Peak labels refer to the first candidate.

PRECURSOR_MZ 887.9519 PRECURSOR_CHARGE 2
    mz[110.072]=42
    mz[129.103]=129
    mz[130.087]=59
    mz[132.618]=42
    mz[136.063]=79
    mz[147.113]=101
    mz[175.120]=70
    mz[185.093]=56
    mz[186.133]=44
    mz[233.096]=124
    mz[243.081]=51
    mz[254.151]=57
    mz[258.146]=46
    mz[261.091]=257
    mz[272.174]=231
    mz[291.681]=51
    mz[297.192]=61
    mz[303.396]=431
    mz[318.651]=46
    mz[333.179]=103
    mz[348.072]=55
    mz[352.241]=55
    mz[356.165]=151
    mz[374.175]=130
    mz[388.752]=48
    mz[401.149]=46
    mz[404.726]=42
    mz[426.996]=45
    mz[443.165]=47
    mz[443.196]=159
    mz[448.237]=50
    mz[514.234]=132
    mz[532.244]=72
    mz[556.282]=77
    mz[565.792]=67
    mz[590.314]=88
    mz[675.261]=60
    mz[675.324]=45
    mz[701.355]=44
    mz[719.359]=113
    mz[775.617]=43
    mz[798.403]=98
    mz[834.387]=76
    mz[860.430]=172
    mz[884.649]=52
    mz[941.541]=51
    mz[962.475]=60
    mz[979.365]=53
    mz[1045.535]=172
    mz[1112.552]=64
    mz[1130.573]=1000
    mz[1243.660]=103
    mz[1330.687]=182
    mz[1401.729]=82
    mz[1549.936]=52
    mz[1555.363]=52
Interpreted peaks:
| m/z | ion |
|---|---|
| 1130.573 | y11 |
| 261.091 | b2 |
| 1330.687 | y13 |
| 356.165 | b3-H2O |
| 514.234 | b5-H2O |
| 374.175 | b3 |
| 129.103 | y1-H2O |
| 233.096 | a2 |
| 719.359 | y7 |
| 333.179 | y3 |
| 1243.660 | y12 |
| 147.113 | y1 |
| 590.314 | y6 |
| 1401.729 | y14 |
| 834.387 | y8 |
| 532.244 | b5 |
| 565.792 | y11++ |
| 1112.552 | y11-H2O |
| 297.192 | int. PAK |
| 962.475 | y9 |
| 130.087 | y1-NH3 |
| 243.081 | b2-H2O |
| 258.146 | y2-H2O |
Candidate peptides:
1. EMLASLPAKDEGTVGEK: very high, 99%
PTMs: none
Chemical formula: C75H127N19O28S
Error: +4.2 ppm
Matched intensity: 55%
Cleavages seen: 11 of 16
Stretches of unproven order: E1-M2, P7-A8, G12-V14, G15-E16

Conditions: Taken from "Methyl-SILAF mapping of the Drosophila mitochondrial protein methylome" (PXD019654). Sample source (organism): Drosophila melanogaster. Proteins were proteolysed with trypsin. Dissociation method: HCD.